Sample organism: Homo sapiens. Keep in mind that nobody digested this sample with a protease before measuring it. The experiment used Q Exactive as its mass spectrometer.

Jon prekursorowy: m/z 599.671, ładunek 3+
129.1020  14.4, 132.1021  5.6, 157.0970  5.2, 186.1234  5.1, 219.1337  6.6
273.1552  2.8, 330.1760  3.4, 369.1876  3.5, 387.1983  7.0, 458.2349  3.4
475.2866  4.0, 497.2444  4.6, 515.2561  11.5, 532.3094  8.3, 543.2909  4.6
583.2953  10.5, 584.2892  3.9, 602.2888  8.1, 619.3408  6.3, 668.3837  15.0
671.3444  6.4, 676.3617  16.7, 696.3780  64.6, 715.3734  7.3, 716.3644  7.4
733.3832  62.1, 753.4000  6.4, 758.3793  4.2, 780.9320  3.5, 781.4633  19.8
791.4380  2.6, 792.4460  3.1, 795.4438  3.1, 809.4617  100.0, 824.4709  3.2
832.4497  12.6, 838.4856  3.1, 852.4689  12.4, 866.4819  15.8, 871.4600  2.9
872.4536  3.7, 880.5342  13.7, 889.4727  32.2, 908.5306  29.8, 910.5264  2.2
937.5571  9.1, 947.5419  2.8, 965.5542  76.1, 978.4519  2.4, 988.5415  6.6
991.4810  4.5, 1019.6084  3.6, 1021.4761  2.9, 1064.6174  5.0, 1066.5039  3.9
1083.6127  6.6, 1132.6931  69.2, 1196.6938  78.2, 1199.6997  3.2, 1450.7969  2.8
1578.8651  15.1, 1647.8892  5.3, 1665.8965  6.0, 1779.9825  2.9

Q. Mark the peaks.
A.
y1+ +L: 132.1021
y2+ +S: 219.1337
y4+ +KQ: 475.2866
y5+ +G: 532.3094
y6+ +S: 619.3408
y7+ +G: 676.3617
y8+ +G: 733.3832
y9+ +V: 832.4497
y10+ +G: 889.4727
y11+ +V: 988.5415
b6+: 583.2953
b7+ +L: 696.3780
b8+ +L: 809.4617
b9+ +V: 908.5306
b10+ +G: 965.5542
b11+ +V: 1064.6174
b17+: 1578.8651
b18+ +S: 1665.8965
y8-H2O+: 715.3734
y10-H2O+: 871.4600
y10-NH3+: 872.4536
y12-H2O+: 1083.6127
y13-H2O+: 1196.6938
b10-H2O+: 947.5419
b17-H2O++: 780.9320
b18-H2O+: 1647.8892
a2+: 157.0970
a7+: 668.3837
a8+: 781.4633
a9+: 880.5342
a10+: 937.5571
GK internal: 186.1234
SGK internal: 273.1552
GSGK internal: 330.1760

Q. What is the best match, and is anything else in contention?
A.
- SPRGNALLVGVGGSGKQSL (firm, 99%)

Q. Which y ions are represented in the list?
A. y1, y2, y4, y5, y6, y7, y8, y9, y10 and y11.